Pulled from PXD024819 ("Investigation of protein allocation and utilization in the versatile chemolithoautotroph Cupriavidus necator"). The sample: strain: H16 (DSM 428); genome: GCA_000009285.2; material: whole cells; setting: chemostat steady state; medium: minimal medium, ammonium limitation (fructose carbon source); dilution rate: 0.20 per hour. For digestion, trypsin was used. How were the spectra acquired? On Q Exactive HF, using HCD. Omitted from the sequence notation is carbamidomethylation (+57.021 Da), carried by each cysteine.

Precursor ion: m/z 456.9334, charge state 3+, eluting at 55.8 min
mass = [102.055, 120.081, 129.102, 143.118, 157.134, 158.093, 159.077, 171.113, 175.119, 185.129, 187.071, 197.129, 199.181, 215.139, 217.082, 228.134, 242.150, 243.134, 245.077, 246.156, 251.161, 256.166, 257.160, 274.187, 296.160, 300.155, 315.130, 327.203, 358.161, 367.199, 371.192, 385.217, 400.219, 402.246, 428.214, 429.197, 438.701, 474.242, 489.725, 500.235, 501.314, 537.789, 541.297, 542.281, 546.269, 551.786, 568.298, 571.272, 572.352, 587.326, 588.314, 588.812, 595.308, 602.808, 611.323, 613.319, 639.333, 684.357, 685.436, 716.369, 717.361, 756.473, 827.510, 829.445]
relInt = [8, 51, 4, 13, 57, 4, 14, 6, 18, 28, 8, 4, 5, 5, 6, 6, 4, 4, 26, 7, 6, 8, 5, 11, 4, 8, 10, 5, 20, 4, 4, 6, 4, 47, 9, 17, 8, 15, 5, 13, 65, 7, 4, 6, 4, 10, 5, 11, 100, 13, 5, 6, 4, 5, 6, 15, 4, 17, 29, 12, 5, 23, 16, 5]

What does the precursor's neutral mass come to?
Taking the proton mass 1.00728 off the m/z and then multiplying by 3 gives 1367.778 Da.

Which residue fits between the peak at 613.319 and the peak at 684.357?
The difference is 71.038, which corresponds to alanine (A), residue mass 71.037.

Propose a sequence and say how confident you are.
ALDELAALAVQVR
P(correct): 99%
Alternative assignments: nothing close

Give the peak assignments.
572.35 -> y5 | 501.31 -> y4 | 157.13 -> a2 | 402.25 -> y3 | 685.44 -> y6 | 185.13 -> b2 | 245.08 -> internal DE | 756.47 -> y7 | 358.16 -> internal LDE | 175.12 -> y1 | 429.20 -> b4 | 684.36 -> b7 | 827.51 -> y8 | 613.32 -> b6 | 143.12 -> internal AV-CO | 274.19 -> y2 | 300.16 -> b3 | 256.17 -> internal LAA | 102.06 -> imm. E | 171.11 -> internal AV | 217.08 -> internal DE-CO | 542.28 -> b5 | 385.22 -> y3-NH3 | 228.13 -> internal VQ | 251.16 -> y4^2+ | 215.14 -> internal EL-CO | 327.20 -> internal VQV | 257.16 -> y2-NH3 | 243.13 -> internal EL | 158.09 -> y1-NH3 | 595.31 -> b6-H2O

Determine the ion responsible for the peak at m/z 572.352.
mz=572.352; ion=y5; description=the last 5 residues (AVQVR), charge 1+

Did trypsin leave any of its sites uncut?
None were missed.

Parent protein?
ATP phosphoribosyltransferase regulatory subunit (hisZ, Q0K971), residues 240 to 252.